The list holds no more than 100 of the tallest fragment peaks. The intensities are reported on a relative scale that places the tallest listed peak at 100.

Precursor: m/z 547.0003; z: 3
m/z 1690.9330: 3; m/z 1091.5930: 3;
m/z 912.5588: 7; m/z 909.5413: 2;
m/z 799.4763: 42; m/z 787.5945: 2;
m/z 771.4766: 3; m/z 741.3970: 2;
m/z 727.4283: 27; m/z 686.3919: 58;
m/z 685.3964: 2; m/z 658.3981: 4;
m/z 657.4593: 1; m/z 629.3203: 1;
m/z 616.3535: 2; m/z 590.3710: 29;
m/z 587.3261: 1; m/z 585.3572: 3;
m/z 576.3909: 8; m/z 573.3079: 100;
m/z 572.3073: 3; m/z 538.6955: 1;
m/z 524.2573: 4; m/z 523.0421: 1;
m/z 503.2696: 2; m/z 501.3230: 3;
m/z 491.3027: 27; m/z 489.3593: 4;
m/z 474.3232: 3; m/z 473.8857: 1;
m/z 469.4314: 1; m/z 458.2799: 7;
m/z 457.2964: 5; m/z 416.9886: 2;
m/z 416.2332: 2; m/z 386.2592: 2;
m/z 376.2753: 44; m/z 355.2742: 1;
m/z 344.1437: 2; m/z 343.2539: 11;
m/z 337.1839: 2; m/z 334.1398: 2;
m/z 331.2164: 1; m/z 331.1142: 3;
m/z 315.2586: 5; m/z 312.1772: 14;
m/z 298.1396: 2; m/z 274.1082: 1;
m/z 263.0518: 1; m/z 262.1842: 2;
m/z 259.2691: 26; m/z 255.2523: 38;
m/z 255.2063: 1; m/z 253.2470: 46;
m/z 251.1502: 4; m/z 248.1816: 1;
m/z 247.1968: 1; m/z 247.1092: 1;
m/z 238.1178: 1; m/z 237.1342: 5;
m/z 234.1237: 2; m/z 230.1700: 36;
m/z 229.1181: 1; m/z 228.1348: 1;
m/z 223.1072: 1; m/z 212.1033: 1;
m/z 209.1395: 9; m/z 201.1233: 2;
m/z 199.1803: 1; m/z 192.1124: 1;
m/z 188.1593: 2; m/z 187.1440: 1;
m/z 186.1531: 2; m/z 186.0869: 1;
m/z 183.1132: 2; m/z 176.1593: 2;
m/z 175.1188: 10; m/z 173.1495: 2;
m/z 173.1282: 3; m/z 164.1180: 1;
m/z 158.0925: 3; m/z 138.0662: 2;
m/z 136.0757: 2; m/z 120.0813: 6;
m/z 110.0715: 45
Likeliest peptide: [TMT6plex]-IDDIIIHVDK[TMT6plex] 99%
PTMs: a TMT 6/10/11-plex tag on the N-terminus and a TMT 6/10/11-plex tag on K10 | Calculated monoisotopic mass: 1637.9758 Da | Precursor mass error: +2.0 ppm | Matched intensity: 65% | Cleavages seen: 9 of 9 | Precursor neutral mass: 1637.979 Da | Order not fixed by the main ion series: none
What each peak is: imm H at 110.0715; DI-CO internal at 201.1233; HV-CO internal at 209.1395; DI internal at 229.1181; intact tag at 230.1700; HV internal at 237.1342; IH internal at 251.1502; a(1) at 315.2586; b(1) at 343.2539; DDI internal at 344.1437; y(1) at 376.2753; b(2) at 458.2799; y(2) at 491.3027; b(3) at 573.3079; y(3) at 590.3710; a(4) at 658.3981; b(4) at 686.3919; y(4) at 727.4283; a(5) at 771.4766; b(5) at 799.4763; b(6) at 912.5588

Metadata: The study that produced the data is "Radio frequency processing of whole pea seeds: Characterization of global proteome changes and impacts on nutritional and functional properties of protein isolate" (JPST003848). Sample source (organism): Lathyrus oleraceus subsp. oleraceus. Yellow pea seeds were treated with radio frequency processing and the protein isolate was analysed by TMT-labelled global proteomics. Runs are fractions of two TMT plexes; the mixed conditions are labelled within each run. Experimental condition: material: seed protein isolate. Protease: trypsin. Spectra were acquired on Q Exactive.